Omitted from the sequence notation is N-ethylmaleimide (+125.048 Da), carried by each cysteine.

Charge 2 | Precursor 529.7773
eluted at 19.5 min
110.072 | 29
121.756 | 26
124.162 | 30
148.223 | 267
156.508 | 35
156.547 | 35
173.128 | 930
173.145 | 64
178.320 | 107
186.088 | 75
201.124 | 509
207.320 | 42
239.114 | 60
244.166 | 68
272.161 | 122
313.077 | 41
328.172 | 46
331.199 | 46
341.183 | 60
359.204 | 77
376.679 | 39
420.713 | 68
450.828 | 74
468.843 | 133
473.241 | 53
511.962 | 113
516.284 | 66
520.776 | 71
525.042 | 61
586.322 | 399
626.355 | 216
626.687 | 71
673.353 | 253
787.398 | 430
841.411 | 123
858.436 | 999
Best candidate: SLANSPASSPK
How sure: high, 99%
Bond coverage: 6 of 10
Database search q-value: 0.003
Specificity: one end was not made by the enzyme
Peaks accounted for:
y2 244.166
y3 331.199
y6 586.322
y7 673.353
y8 787.398
y9 858.436
b2 201.124
b3 272.161
b5 473.241
y7-H2O^2 328.172
y9-NH3 841.411
y9-H2O^2 420.713
a2 173.128
precursor-H2O^2 520.776
int. AN 186.088

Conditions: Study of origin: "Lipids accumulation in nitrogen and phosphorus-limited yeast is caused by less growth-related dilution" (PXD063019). Species in the dataset: Yarrowia lipolytica and Rhodotorula toruloides. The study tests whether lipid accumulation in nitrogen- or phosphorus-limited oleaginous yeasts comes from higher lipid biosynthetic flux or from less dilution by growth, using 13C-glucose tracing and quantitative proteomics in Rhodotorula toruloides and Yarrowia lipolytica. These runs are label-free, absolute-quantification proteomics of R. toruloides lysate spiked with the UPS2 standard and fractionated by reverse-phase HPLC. Sample details: strain: IFO0880; material: cells; method: label-free data-dependent acquisition, Orbitrap Fusion Lumos. Protease for the digest: trypsin. The fragments were produced by HCD.